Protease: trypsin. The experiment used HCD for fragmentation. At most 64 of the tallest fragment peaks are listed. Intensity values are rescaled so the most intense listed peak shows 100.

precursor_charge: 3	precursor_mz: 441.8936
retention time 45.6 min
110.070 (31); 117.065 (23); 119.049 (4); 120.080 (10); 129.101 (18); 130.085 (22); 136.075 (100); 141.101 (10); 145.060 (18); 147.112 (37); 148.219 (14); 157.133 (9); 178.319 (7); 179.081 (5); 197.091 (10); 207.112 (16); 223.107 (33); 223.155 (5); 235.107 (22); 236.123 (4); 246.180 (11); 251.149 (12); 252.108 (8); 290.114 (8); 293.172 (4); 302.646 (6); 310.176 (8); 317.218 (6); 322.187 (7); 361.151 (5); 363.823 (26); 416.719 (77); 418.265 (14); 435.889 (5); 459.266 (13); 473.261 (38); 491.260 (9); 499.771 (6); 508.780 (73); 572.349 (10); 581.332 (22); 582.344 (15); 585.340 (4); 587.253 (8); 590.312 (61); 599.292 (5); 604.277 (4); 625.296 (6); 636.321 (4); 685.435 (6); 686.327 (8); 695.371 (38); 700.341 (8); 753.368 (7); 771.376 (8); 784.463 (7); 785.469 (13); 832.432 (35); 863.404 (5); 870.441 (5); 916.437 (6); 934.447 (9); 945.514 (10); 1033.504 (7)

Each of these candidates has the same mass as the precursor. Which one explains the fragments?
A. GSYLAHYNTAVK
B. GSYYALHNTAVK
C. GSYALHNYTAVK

Selected: C, GSYALHNYTAVK. Matches (b and y ions) = 10 for A, 7 for B and 13 for C.

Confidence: almost certain
Identified fragments:
- 110.070: imm. H
- 117.065: a2
- 129.101: y1-H2O
- 130.085: y1-NH3
- 136.075: imm. Y
- 145.060: b2
- 147.112: y1
- 207.112: int YA-CO
- 223.155: int LH-CO
- 235.107: int YA
- 246.180: y2
- 251.149: int LH
- 252.108: int HN
- 290.114: b3-H2O
- 317.218: y3
- 322.187: int ALH
- 361.151: b4-H2O
- 416.719: y7++
- 418.265: y4
- 435.889: parent-H2O+++
- 473.261: y8++
- 499.771: y9-H2O++
- 508.780: y9++
- 581.332: y5
- 590.312: y10++
- 695.371: y6
- 832.432: y7
- 945.514: y8